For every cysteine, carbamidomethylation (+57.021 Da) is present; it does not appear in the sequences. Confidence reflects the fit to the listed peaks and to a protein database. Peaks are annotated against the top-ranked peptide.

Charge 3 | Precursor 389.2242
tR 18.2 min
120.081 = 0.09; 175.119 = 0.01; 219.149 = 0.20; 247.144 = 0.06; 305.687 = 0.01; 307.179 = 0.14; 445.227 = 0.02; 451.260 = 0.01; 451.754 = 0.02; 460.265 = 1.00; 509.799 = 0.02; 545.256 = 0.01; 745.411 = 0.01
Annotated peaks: 460.265 [y8^2], 219.149 [a2], 307.179 [y8^3], 120.081 [imm. F], 247.144 [b2], 451.754 [y8-17^2], 509.799 [y9^2], 175.119 [y1], 451.260 [y8-18^2]
Putative peptide: FVPLRGSPHR
Match probability: 90%
Could also be: none found
Mods: none; Elemental formula: C53H84N18O12; Matched intensity: 97%; Bond coverage: 3 of 9; Neutral mass: 1164.651 Da

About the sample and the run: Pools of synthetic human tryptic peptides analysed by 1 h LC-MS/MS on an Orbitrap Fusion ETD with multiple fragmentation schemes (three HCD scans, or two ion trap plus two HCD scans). Experimental condition: run type: standard. For these spectra the fragmentation method was HCD. No biological sample was used; the peptides were synthesised.